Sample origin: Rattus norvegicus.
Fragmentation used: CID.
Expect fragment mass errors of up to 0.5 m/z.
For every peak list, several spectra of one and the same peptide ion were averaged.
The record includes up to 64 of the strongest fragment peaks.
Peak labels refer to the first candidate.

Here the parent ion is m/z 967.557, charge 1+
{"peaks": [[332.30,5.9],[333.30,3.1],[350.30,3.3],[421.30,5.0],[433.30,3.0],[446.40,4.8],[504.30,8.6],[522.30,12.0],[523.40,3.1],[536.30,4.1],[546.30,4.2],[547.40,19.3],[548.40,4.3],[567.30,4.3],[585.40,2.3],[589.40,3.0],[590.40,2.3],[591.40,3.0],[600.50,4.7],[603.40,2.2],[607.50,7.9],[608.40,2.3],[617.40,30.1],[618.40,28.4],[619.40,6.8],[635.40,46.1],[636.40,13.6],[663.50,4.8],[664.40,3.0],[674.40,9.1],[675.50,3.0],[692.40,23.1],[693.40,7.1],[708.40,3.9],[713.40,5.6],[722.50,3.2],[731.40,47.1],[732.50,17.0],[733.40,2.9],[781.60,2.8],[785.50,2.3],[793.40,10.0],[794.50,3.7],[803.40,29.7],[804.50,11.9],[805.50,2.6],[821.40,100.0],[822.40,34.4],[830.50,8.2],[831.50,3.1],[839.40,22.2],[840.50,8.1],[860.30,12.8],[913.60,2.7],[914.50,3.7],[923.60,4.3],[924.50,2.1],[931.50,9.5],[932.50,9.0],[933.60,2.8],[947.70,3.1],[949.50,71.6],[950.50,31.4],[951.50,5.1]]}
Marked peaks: 547.40 is y5, 731.40 is y7 +LA, 830.50 is y8 +V, 522.30 is b5, 635.40 is b6 +L, 692.40 is b7 +G, 821.40 is b8 +E, 504.30 is b5-H2O, 617.40 is b6-H2O, 674.40 is b7-H2O, 803.40 is b8-H2O, 793.40 is a8, 949.50 is parent-H2O, 523.40 is b5 M+1, 548.40 is y5 M+1, 636.40 is b6 M+1, 675.50 is b7-H2O M+1, 693.40 is b7 M+1, 732.50 is y7 M+1, 804.50 is b8-H2O M+1, 822.40 is b8 M+1, 831.50 is y8 M+1
Peptide candidates:
* HVLATLGEK: high
Mods: none
Monoisotopic mass: 966.5498 Da
Residues whose order the peaks leave open: L3-A4